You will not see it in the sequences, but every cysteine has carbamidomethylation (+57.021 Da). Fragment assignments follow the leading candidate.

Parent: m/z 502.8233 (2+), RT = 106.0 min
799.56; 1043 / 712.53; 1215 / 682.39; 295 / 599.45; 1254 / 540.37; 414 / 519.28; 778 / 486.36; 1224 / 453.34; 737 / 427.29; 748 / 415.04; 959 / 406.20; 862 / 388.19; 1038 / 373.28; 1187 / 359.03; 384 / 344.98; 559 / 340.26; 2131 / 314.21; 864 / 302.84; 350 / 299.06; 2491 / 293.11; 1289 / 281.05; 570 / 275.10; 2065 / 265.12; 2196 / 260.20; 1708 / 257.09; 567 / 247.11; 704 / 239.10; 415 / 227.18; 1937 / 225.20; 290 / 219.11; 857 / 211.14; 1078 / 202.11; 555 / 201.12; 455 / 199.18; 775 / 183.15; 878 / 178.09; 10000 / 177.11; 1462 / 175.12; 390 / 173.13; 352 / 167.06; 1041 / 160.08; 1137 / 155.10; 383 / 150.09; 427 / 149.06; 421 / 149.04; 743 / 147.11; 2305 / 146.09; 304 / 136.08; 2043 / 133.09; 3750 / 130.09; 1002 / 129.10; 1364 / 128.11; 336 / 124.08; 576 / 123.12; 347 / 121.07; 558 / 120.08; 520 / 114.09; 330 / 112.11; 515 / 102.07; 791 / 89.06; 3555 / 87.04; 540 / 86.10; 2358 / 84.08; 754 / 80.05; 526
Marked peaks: 147.11 is y1+ +K, 260.20 is y2+ +L, 373.28 is y3+ +L, 486.36 is y4+ +L, 599.45 is y5+ +L, 712.53 is y6+ +L, 799.56 is y7+ +S, 293.11 is b2+ +[Acetyl]-YS, 406.20 is b3+ +L, 519.28 is b4+ +L, 129.10 is y1-H2O+, 130.09 is y1-NH3+, 275.10 is b2-H2O+, 388.19 is b3-H2O+, 178.09 is a1+, 265.12 is a2+, 173.13 is int. SL-CO, 199.18 is int. LL-CO, 201.12 is int. SL, 227.18 is int. LL, 314.21 is int. SLL, 340.26 is int. LLL, 427.29 is int. SLLL, 453.34 is int. LLLL, 84.08 is imm(K-NH3), 86.10 is imm(L/I), 136.08 is imm(Y)
Candidates, best first:
1. [Acetyl]-YSLLLLLK, 85%
Modifications: acetylation on the N-terminus | Chemical formula: C50H85N9O12 | Precursor error: +0.3 ppm | Bonds covered: 7 of 7 | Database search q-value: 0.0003 | Measured neutral mass: 1003.632 Da

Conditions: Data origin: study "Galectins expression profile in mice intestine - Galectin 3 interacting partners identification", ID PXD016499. Biological source: Mus musculus. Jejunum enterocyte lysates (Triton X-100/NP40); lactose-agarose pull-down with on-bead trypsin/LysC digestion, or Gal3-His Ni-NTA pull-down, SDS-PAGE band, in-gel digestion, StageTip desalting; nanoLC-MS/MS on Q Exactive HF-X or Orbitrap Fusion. enzyme=trypsin. The experiment used HCD for fragmentation.